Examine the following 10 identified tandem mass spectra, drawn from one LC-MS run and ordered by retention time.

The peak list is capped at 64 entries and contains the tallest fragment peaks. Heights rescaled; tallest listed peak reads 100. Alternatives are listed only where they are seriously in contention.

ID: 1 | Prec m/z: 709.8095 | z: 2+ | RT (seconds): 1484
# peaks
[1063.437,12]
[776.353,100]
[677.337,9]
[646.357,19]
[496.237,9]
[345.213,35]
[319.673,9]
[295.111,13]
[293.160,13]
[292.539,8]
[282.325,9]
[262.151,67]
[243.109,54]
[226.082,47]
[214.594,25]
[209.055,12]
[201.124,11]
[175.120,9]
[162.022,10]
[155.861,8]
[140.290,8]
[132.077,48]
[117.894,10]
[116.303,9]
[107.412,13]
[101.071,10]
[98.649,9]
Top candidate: NQIGDDPNSTDSR (strong, 90%)
Monoisotopic mass: 1417.6070 Da
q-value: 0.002
Protein: ATP-dependent RNA helicase DOB1 (MTR4, P47047)
Protein positions: 362-374
Stretches of unproven order: N1-Q2, G4-D6, P7-D11
Peak annotations: 101.071 = immonium Q, 175.120 = y1, 226.082 = b2-NH3, 243.109 = b2, 262.151 = y2, 776.353 = y7, 1063.437 = y10

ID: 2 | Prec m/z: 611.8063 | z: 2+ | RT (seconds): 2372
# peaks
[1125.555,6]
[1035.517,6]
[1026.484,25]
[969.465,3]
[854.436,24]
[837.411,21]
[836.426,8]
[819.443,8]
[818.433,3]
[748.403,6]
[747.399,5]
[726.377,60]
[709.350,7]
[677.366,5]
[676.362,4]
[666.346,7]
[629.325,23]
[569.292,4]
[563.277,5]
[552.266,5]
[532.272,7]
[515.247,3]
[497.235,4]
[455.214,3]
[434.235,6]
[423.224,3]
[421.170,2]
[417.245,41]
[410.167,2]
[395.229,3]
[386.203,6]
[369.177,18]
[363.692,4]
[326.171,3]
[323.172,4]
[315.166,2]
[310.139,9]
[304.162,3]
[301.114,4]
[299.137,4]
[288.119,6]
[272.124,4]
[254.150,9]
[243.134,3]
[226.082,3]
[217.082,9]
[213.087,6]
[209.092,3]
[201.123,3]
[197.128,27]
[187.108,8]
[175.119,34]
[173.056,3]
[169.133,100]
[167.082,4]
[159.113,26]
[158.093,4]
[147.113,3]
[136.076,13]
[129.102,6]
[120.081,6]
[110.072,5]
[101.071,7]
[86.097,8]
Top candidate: PVGDQPPDIER (very strong, 99%)
Monoisotopic mass: 1221.5990 Da
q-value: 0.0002
Protein: Vacuolar protein sorting-associated protein 1 (VPS1, P21576)
Protein positions: 186-196
Stretches of unproven order: none
Peak annotations: 86.097 = immonium L/I, 101.071 = immonium Q, 158.093 = y1-NH3, 169.133 = a2, 173.056 = int. GD, 175.119 = y1, 197.128 = b2, 213.087 = int. PD, 243.134 = int. IE, 254.150 = b3, 272.124 = int. VGD, 301.114 = int. GDQ, 304.162 = y2, 310.139 = int. PPD, 315.166 = y5++, 323.172 = int. QPP, 326.171 = int. PDI, 363.692 = y6++, 369.177 = b4, 417.245 = y3, 423.224 = int. PPDI, 455.214 = int. PDIE, 497.235 = b5, 515.247 = y4-NH3, 532.272 = y4, 552.266 = int. PPDIE, 563.277 = y10++, 629.325 = y5, 709.350 = y6-NH3, 726.377 = y6, 836.426 = y7-H2O, 837.411 = y7-NH3, 854.436 = y7, 969.465 = y8, 1026.484 = y9, 1125.555 = y10

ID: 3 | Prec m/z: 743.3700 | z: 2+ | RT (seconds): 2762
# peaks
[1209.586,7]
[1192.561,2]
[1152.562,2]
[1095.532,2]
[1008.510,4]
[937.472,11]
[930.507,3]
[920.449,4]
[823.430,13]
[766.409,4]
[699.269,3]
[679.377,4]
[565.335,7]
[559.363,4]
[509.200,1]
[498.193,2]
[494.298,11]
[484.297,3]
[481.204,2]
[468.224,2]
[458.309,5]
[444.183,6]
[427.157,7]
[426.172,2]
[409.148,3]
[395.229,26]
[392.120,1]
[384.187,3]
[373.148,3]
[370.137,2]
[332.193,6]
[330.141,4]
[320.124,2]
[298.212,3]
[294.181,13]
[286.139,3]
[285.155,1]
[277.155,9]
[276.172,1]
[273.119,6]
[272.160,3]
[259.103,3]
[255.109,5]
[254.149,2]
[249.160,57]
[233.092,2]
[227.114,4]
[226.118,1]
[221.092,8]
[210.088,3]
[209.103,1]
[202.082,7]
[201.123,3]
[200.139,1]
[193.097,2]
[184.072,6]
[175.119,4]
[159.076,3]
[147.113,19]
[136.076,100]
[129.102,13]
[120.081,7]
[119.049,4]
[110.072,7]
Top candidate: LYGGSANGSNAVTFK (very strong, 99%)
Monoisotopic mass: 1484.7260 Da
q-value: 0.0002
Protein: Triosephosphate isomerase (TPI1, P00942)
Protein positions: 207-221
Stretches of unproven order: L1-Y2, G4-S5
Peak annotations: 120.081 = immonium F, 129.102 = y1-H2O, 136.076 = immonium Y, 147.113 = y1, 159.076 = int. SA, 184.072 = int. SN-H2O, 193.097 = int. YG-CO, 201.123 = int. VT, 202.082 = int. SN, 221.092 = int. YG, 249.160 = a2, 254.149 = int. AVT-H2O, 255.109 = int. SAN-H2O, 259.103 = int. NGS, 272.160 = int. AVT, 273.119 = int. SAN, 276.172 = y2-H2O, 277.155 = b2, 285.155 = int. NAV, 294.181 = y2, 330.141 = int. GSAN, 373.148 = int. NGSN, 395.229 = y3, 494.298 = y4, 565.335 = y5, 679.377 = y6, 766.409 = y7, 823.430 = y8, 920.449 = y9-NH3, 937.472 = y9, 1008.510 = y10, 1152.562 = y12, 1192.561 = b13, 1209.586 = y13

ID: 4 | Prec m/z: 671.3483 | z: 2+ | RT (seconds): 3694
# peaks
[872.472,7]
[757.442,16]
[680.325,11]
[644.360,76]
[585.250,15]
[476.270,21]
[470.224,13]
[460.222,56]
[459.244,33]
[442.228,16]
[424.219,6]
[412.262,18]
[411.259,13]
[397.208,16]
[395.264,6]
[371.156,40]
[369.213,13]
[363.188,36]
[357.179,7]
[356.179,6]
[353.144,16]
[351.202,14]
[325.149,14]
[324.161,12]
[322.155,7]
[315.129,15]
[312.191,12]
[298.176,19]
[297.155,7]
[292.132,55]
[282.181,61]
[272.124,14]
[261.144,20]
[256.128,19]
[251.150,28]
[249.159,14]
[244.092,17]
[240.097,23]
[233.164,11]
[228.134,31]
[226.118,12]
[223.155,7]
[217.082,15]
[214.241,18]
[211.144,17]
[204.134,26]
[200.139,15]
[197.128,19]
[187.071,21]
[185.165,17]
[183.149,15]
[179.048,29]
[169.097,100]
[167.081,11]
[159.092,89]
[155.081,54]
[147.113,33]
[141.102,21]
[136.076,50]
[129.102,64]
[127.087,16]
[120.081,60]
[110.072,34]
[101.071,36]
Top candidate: PGTDVDLPALSEK (very strong, 99%)
Monoisotopic mass: 1340.6824 Da
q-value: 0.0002
Protein: Pyruvate kinase 1 (CDC19, P00549)
Protein positions: 182-194
Stretches of unproven order: P1-G2, P8-A9, S11-E12
Peak annotations: 127.087 = a2, 129.102 = y1-H2O, 147.113 = y1, 155.081 = b2, 228.134 = a3, 256.128 = b3, 282.181 = int. LPA, 353.144 = b4-H2O, 363.188 = y3, 369.213 = int. PALS, 371.156 = b4, 395.264 = int. LPAL, 397.208 = int. DLPA, 442.228 = a5, 459.244 = y4-NH3, 470.224 = b5, 476.270 = y4, 585.250 = b6, 644.360 = y6, 680.325 = b7-H2O, 757.442 = y7, 872.472 = y8

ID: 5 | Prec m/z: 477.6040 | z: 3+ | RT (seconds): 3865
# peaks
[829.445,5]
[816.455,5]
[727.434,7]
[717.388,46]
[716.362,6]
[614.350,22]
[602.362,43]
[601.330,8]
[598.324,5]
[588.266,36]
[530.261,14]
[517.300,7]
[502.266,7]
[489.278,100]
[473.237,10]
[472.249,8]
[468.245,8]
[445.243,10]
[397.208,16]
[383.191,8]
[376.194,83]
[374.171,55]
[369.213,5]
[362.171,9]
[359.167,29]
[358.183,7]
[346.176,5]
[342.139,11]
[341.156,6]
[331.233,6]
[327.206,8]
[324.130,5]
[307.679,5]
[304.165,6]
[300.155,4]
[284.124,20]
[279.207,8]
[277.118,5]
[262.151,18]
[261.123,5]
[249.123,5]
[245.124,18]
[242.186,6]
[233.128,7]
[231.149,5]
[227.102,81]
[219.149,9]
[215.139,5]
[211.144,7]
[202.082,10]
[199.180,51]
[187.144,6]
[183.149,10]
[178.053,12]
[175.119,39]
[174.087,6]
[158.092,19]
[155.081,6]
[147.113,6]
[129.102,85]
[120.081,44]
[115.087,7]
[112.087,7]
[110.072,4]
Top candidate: LKPEFVDIINSR (very strong, 98%)
Monoisotopic mass: 1429.7929 Da
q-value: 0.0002
Protein: Triosephosphate isomerase (TPI1, P00942)
Protein positions: 236-247
Stretches of unproven order: L1-K2, P3-F5
Peak annotations: 112.087 = immonium R-NH3, 120.081 = immonium F, 158.092 = y1-NH3, 174.087 = int. NS-CO, 175.119 = y1, 202.082 = int. NS, 227.102 = int. PE, 242.186 = b2, 245.124 = y2-NH3, 249.123 = int. EF-CO, 262.151 = y2, 277.118 = int. EF, 358.183 = y3-H2O, 359.167 = y3-NH3, 362.171 = int. FVD, 374.171 = int. PEF, 376.194 = y3, 472.249 = y4-NH3, 473.237 = int. PEFV, 489.278 = y4, 502.266 = int. KPEF, 588.266 = int. PEFVD, 598.324 = b5-NH3, 602.362 = y5, 717.388 = y6, 816.455 = y7, 829.445 = b7

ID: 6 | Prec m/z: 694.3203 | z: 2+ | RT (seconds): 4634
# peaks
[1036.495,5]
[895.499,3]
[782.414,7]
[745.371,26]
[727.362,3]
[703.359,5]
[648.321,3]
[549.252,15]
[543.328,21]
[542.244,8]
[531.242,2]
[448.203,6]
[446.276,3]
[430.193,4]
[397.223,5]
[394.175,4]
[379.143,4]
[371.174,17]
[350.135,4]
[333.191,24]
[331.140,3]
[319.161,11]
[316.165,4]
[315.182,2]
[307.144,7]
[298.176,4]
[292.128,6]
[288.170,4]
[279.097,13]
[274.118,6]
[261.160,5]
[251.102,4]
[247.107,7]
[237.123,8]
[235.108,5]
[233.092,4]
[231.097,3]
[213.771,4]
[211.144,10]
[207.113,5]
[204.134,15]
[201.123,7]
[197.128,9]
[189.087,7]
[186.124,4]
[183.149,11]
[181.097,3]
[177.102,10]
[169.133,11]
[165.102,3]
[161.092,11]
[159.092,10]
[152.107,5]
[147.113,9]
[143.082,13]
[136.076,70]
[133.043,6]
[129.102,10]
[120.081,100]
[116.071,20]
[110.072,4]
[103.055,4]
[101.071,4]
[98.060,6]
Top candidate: STYDAFC(+57.02)PIWK (very strong, 99%)
Monoisotopic mass: 1386.6278 Da
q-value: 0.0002
Protein: V-type proton ATPase catalytic subunit A (VMA1, P17255)
Protein positions: 987-997
Stretches of unproven order: S1-T2, D4-F6
Peak annotations: 120.081 = immonium F, 129.102 = y1-H2O, 133.043 = immonium C(cam), 136.076 = immonium Y, 147.113 = y1, 159.092 = immonium W, 161.092 = a2, 183.149 = int. PI-CO, 189.087 = b2, 211.144 = int. PI, 251.102 = int. YD-CO, 279.097 = int. YD, 315.182 = y2-H2O, 316.165 = y2-NH3, 333.191 = y2, 350.135 = int. YDA, 371.174 = int. C(+57.02)PI, 379.143 = int. AFC(+57.02), 397.223 = int. PIW, 446.276 = y3, 543.328 = y4, 703.359 = y5, 1036.495 = y8

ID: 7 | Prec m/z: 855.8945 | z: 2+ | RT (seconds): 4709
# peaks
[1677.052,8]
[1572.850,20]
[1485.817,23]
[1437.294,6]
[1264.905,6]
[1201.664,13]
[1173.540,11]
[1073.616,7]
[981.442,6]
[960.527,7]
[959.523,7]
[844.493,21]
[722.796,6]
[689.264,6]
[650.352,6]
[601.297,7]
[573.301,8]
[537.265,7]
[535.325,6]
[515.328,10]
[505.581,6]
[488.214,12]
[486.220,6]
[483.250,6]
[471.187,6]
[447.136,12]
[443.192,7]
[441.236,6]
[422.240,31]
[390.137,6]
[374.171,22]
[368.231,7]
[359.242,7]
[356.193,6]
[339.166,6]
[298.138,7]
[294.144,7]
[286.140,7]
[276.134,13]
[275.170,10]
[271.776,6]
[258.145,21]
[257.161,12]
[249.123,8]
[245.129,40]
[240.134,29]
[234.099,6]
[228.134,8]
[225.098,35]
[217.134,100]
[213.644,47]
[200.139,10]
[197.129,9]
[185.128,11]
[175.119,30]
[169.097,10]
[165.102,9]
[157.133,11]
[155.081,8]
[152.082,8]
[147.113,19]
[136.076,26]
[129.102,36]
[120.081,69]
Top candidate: PFENLEDTDDIFQK (very strong, 99%)
Monoisotopic mass: 1709.7784 Da
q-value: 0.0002
Protein: Hexokinase-1 (HXK1, P04806)
Protein positions: 354-367
Stretches of unproven order: P1-F2, E6-D9
Peak annotations: 120.081 = immonium F, 129.102 = y1-H2O, 147.113 = y1, 217.134 = a2, 245.129 = b2, 257.161 = y2-H2O, 258.145 = y2-NH3, 275.170 = y2, 374.171 = b3, 422.240 = y3, 447.136 = int. DTDD, 471.187 = b4-NH3, 486.220 = int. ENLE, 488.214 = b4, 535.325 = y4, 573.301 = a5, 601.297 = b5, 650.352 = y5

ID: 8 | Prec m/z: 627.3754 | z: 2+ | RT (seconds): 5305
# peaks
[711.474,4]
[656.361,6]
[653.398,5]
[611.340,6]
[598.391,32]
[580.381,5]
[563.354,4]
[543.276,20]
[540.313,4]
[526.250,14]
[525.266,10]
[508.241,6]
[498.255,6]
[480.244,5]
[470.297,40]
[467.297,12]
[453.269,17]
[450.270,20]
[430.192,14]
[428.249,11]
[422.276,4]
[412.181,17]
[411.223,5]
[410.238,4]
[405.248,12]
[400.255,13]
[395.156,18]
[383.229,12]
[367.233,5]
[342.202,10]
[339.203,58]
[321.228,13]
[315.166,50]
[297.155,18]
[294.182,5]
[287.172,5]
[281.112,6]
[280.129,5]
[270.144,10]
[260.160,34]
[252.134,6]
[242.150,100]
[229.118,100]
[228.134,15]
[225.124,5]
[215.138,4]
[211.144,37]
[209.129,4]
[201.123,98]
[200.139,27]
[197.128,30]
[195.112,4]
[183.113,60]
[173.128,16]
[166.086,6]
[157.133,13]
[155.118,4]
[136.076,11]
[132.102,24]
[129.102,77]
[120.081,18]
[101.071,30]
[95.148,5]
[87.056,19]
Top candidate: LDLSNIKPIQL (very strong, 99%)
Monoisotopic mass: 1252.7391 Da
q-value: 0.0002
Protein: Pyruvate dehydrogenase complex protein X component, mitochondrial (PDX1, P16451)
Protein positions: 231-241
Stretches of unproven order: L1-D2, S4-N5, P8-I9
Peak annotations: 87.056 = immonium N, 101.071 = immonium Q, 132.102 = y1, 201.123 = a2, 229.118 = b2, 242.150 = y2-H2O, 260.160 = y2, 297.155 = int. LSN-H2O, 315.166 = int. LSN, 339.203 = int. PIQ, 342.202 = b3, 411.223 = b4-H2O, 428.249 = int. LSNI, 430.192 = int. DLSN, 453.269 = y4-NH3, 467.297 = int. KPIQ, 470.297 = y4, 525.266 = b5-H2O, 526.250 = b5-NH3, 543.276 = b5, 598.391 = y5, 656.361 = b6, 711.474 = y6

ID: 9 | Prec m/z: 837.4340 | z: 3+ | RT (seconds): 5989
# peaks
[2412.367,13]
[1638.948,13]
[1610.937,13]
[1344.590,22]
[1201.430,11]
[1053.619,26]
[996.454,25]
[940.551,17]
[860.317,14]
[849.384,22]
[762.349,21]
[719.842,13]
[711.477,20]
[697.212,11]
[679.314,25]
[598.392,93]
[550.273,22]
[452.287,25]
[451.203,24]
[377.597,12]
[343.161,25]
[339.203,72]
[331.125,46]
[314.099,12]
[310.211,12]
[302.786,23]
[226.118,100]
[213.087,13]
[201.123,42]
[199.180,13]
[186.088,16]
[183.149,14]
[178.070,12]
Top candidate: ANAHGVETSFTNDLLNDLPQLIK (strong, 90%)
Monoisotopic mass: 2509.2813 Da
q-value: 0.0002
Protein: Cystathionine gamma-lyase (CYS3, P31373)
Protein positions: 115-137
Stretches of unproven order: A1-N2, A3-G5, T8-D13, N16-D17, P19-K23
Peak annotations: 186.088 = b2, 331.125 = int. TND, 339.203 = int. LPQ, 343.161 = int. NDL, 451.203 = b5, 452.287 = int. LPQL, 550.273 = b6, 598.392 = y5, 679.314 = b7, 711.477 = y6, 762.349 = b8-H2O, 849.384 = b9-H2O, 940.551 = y8, 996.454 = b10-H2O, 1053.619 = y9, 1344.590 = b13

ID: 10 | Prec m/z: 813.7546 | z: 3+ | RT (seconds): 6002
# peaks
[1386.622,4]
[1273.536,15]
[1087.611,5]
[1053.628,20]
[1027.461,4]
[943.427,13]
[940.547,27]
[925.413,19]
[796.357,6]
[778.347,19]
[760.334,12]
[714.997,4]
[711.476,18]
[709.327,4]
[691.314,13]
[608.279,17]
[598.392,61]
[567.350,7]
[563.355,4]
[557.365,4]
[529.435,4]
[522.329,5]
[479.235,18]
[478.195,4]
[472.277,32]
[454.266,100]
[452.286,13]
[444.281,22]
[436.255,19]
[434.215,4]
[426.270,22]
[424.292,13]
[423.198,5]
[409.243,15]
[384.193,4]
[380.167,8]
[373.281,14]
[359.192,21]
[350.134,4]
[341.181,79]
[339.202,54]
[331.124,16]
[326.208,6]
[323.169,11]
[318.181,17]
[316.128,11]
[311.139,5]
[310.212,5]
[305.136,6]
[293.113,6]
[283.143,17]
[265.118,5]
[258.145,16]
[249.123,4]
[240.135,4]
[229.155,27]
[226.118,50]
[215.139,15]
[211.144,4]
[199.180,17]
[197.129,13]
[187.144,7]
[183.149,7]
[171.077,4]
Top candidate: NAHGVETSFTNDLLNDLPQLIK (very strong, 99%)
Monoisotopic mass: 2438.2442 Da
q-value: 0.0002
Protein: Cystathionine gamma-lyase (CYS3, P31373)
Protein positions: 116-137
Stretches of unproven order: N1-G4, T10-D12, N15-D16, P18-Q19, L20-K22
Peak annotations: 187.144 = y3++, 305.136 = b3-H2O, 331.124 = int. TND, 339.202 = int. LPQ, 373.281 = y3, 380.167 = b4, 423.198 = int. HGVE, 452.286 = int. LPQL, 478.195 = int. FTND, 479.235 = b5, 598.392 = y5, 608.279 = b6, 691.314 = b7-H2O, 709.327 = b7, 711.476 = y6, 778.347 = b8-H2O, 796.357 = b8, 925.413 = b9-H2O, 940.547 = y8, 943.427 = b9, 1053.628 = y9, 1273.536 = b12, 1386.622 = b13

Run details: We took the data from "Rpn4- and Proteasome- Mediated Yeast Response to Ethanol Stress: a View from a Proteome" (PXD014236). The material is from Saccharomyces cerevisiae. The sample: medium: YPD. The peptides come from proteins digested with trypsin. Instrument | Q Exactive HF.